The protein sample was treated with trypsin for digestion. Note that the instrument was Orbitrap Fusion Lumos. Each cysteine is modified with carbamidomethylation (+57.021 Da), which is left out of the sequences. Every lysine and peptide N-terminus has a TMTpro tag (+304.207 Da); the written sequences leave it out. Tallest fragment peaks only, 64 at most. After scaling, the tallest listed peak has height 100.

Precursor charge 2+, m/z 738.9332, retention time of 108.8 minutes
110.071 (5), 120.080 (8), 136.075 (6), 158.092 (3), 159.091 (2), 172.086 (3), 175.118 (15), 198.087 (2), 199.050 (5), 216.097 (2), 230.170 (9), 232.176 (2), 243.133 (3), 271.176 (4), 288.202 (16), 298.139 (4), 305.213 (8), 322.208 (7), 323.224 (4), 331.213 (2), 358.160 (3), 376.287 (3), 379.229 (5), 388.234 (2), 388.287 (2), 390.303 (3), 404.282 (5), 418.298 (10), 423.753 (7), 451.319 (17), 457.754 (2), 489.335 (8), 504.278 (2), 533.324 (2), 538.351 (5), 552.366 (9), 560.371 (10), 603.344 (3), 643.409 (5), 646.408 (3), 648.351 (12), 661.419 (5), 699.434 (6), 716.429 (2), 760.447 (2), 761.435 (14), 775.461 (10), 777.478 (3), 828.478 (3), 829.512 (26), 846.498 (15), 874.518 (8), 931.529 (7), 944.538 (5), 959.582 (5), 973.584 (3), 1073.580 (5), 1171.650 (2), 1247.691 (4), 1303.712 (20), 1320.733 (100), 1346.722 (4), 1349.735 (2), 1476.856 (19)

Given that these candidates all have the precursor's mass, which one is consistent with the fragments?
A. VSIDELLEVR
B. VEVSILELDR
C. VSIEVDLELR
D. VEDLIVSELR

Option D, VEDLIVSELR.

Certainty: confident
Annotation: y7 829.512, p 1476.856, y2 288.202, y1 175.118, b4 761.435, b3 648.351, intact tag 305.213, b5 874.518, y9 1073.580, b1 404.282, y8 944.538, y2-NH3 271.176, a1 376.287, b6 973.584, int EDL 358.160, y5 603.344, y1-NH3 158.092, y6 716.429, b2 533.324, b8-H2O 1171.650, y4 504.278